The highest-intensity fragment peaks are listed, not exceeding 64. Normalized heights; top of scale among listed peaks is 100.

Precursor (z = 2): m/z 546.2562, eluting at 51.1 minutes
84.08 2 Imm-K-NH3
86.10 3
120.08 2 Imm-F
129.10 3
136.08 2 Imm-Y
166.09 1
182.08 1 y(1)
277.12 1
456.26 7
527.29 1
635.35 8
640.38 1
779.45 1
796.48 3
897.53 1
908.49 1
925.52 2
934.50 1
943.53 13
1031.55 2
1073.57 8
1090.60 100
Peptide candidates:
1. KAFPDYSTY 60%
Measured neutral mass: 1090.498 Da
Looks chimeric with: RAIDALREF, 2+, precursor 545.80. Ions: 166.09 is y(1) | 456.26 is b(4) | 527.29 is b(5) | 635.35 is y(5) | 640.38 is b(6) | 796.48 is b(7) | 925.52 is b(8) | 934.50 is y(8)

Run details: Organisms in this study: Homo sapiens and Human immunodeficiency virus 1. The sample: strain: CD4.221-C*12:02; material: B lymphoblastoid cells; treatment: HIV-1 NL4-3 PolV472A infection; genotype: virus Pol V472A mutant; time: 3 days post infection; extract: HLA class I peptides (W6/32 immunoprecipitation); fraction: even fraction pool. Enzyme: none (no digestion step). Instrument of acquisition: Q Exactive HF.